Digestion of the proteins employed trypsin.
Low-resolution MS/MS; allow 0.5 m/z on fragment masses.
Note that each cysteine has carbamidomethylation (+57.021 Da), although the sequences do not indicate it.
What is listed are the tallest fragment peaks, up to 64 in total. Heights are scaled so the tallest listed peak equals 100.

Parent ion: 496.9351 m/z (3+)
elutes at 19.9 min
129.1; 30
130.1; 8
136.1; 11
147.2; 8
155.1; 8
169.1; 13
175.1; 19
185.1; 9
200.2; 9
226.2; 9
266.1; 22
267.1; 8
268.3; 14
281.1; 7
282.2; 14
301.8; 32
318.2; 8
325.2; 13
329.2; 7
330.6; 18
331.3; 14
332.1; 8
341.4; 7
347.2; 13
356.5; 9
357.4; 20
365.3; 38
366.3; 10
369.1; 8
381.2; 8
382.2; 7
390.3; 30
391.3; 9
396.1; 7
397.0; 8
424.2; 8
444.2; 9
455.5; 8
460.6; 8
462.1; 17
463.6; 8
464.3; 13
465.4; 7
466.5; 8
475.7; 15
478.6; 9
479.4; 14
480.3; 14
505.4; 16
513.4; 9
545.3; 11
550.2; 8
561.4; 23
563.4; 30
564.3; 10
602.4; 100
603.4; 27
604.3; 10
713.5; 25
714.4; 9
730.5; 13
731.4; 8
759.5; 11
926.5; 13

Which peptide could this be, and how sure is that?
TPHQVPVQPDKSR
ID confidence: almost certain, 99%

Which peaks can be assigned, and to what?
175.1 is y1; 282.2 is b5(2+); 301.8 is y5(2+); 318.2 is b3-H2O; 365.3 is y6(2+); 390.3 is y3; 391.3 is y3 M+1; 444.2 is b8(2+); 464.3 is b4; 505.4 is y4; 513.4 is y9(2+); 563.4 is b5; 564.3 is b5 M+1; 602.4 is y5; 603.4 is y5 M+1; 713.5 is y6-NH3; 714.4 is y6-NH3 M+1; 730.5 is y6; 731.4 is y6 M+1; 759.5 is b7; 926.5 is y8

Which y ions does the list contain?
y1, y3, y4, y5, y6, y8 and y9.

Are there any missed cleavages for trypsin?
Yes: after K11 (1 in all).

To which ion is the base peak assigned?
m/z 602.4, ion y5, the last 5 residues (PDKSR), charge 1+.